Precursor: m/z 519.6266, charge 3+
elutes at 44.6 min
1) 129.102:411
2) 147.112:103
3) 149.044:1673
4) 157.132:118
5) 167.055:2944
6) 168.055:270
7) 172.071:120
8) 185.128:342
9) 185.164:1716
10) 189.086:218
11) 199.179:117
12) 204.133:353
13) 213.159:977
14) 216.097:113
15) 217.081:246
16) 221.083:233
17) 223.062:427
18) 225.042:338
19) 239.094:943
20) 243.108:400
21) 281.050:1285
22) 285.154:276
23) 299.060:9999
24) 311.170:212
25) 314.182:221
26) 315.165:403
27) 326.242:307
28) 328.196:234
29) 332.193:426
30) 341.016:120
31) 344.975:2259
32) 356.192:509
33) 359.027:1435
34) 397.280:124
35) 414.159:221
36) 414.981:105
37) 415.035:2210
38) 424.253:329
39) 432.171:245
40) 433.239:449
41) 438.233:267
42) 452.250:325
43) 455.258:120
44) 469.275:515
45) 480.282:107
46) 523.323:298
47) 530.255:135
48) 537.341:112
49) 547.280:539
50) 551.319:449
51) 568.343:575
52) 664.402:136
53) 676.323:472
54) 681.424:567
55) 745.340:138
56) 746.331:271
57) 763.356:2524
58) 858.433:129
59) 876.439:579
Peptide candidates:
1. VILAGNLLSENTQGK (very strong, 99%)
Mods: none
Theoretical neutral mass: 1555.8570 Da
Precursor error: +0.6 ppm
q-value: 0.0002
Peak annotations: {"129.102": "y(1)-H2O", "147.112": "y(1)", "185.164": "a(2)", "204.133": "y(2)", "213.159": "b(2)", "243.108": "internal AGN", "285.154": "internal GNL", "314.182": "y(3)-H2O", "315.165": "y(3)-NH3", "326.242": "b(3)", "332.193": "y(3)", "356.192": "internal LAGN", "397.280": "b(4)", "432.171": "internal SENT", "433.239": "y(4)", "530.255": "y(5)-NH3", "547.280": "y(5)", "551.319": "b(6)-NH3", "568.343": "b(6)", "664.402": "b(7)-NH3", "676.323": "y(6)", "681.424": "b(7)", "745.340": "y(7)-H2O", "746.331": "y(7)-NH3", "763.356": "y(7)", "858.433": "y(8)-H2O", "876.439": "y(8)"}

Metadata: The sample was taken from Xenopus laevis. Proteolytic enzyme: trypsin. The measurements were made on Q Exactive Plus.